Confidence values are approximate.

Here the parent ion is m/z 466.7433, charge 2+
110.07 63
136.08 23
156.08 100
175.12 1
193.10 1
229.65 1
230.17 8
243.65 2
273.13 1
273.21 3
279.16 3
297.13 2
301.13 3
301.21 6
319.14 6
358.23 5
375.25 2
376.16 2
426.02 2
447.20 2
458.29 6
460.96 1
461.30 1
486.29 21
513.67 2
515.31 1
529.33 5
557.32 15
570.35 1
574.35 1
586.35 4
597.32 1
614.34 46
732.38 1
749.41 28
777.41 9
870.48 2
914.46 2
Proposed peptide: [TMT6plex]-AGQAGYH - 0.99
Elemental formula: C38[13C]4H62N11[15N]O12
Precursor mass error: +0.6 ppm
Bonds covered: 6 of 6
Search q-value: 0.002
Precursor neutral mass: 931.472 Da
Specificity: one end was not made by the enzyme
Order taken from the database: none
Identified fragments:
110.07,Imm-H
136.08,Imm-Y
156.08,y1
230.17,whole tag
273.21,a1
301.13,y2-H2O
301.21,b1
319.14,y2
358.23,b2
376.16,y3
447.20,y4
458.29,a3
486.29,b3
529.33,a4
557.32,b4
586.35,a5
597.32,b5-NH3
614.34,b5
749.41,a6
777.41,b6

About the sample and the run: Sample from Nematostella vectensis. For digestion, trypsin was used. Data acquired on Q Exactive.